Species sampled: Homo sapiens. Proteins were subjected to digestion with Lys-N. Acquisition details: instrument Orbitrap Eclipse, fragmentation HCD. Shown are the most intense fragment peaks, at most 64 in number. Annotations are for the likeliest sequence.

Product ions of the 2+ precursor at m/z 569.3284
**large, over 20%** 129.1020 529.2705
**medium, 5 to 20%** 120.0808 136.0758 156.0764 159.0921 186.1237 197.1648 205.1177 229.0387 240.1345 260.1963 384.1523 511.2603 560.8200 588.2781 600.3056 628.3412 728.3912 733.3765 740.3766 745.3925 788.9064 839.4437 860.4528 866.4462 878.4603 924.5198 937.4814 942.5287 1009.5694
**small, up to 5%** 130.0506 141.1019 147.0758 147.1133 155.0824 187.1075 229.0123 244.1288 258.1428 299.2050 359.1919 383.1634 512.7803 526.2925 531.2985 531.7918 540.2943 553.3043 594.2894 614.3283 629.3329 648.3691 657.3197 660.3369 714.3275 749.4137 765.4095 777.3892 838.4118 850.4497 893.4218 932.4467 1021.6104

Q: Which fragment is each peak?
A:
y2 +KL 260.1963
y6 740.3766
y7 +V 839.4437
y9 +GI 1009.5694
b2 +KG 186.1237
b3 +I 299.2050
b6 +VSY 648.3691
b7 +T 749.4137
b8 +E 878.4603
b8-H2O 860.4528
precursor-NH3++ 560.8200
immonium Y 136.0758

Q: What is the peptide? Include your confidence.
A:
1) KGIVSYTEKL - almost certain
Likely also present: KIGSLDNITHVPGGGNK, charge 3, m/z 569.64; its peaks: y1 147.1133, y6 529.2705, y7 628.3412, b7 728.3912, y9 866.4462